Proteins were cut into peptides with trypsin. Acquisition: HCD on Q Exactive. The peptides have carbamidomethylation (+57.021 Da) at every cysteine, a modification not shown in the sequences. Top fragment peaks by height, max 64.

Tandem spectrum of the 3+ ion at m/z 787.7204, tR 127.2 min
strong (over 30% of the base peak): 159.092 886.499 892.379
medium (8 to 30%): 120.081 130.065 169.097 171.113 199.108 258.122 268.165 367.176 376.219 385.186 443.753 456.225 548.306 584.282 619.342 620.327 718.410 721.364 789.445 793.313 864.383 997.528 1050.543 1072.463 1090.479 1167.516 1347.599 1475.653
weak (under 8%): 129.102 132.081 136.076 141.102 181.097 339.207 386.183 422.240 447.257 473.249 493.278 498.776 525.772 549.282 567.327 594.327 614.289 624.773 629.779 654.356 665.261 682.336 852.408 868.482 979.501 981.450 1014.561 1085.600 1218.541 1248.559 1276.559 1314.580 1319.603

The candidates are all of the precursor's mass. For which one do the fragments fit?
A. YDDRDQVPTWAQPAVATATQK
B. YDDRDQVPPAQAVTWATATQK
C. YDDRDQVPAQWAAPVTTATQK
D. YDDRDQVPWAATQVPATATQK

Candidate A, YDDRDQVPTWAQPAVATATQK. Ion matches (b and y): 16 for A, 7 for B, 6 for C and 7 for D.

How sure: high
Peak assignments:
| m/z | ion |
|---|---|
| 886.50 | y9 |
| 159.09 | Imm-W |
| 892.38 | b7 |
| 864.38 | a7 |
| 619.34 | y6 |
| 1090.48 | b9 |
| 443.75 | y9 2+ |
| 718.41 | y7 |
| 169.10 | int PA |
| 793.31 | b6 |
| 789.45 | y8 |
| 997.53 | y10-NH3 |
| 548.31 | y5 |
| 584.28 | int PTWAQ |
| 1347.60 | b11 |
| 1072.46 | b9-H2O |
| 376.22 | y3 |
| 1475.65 | b12 |
| 199.11 | int PT |
| 367.18 | int PTW-H2O |
| 171.11 | int AV |
| 268.17 | int PAV |
| 385.19 | int PTW |
| 258.12 | int WA |
| 456.23 | int PTWA |
| 141.10 | int PA-CO |
| 181.10 | int PT-H2O |
| 1085.60 | y11 |
| 447.26 | y4 |
| 129.10 | y1-H2O |
| 1014.56 | y10 |
| 386.18 | int WAQ |
| 868.48 | y9-H2O |
| 498.78 | y10-H2O 2+ |
| 136.08 | Imm-Y |
| 629.78 | b10-H2O 2+ |
| 1276.56 | b10 |
| 1319.60 | a11 |
| 1248.56 | a10 |
Probably mixed in: RPDVVSPGGNAFGEEMTATCLR [z=3] - y4 549.28, b5 567.33, b6 654.36, y6 721.36, y7 852.41, b10 979.50, y8 981.45, y10 1167.52, y11 1314.58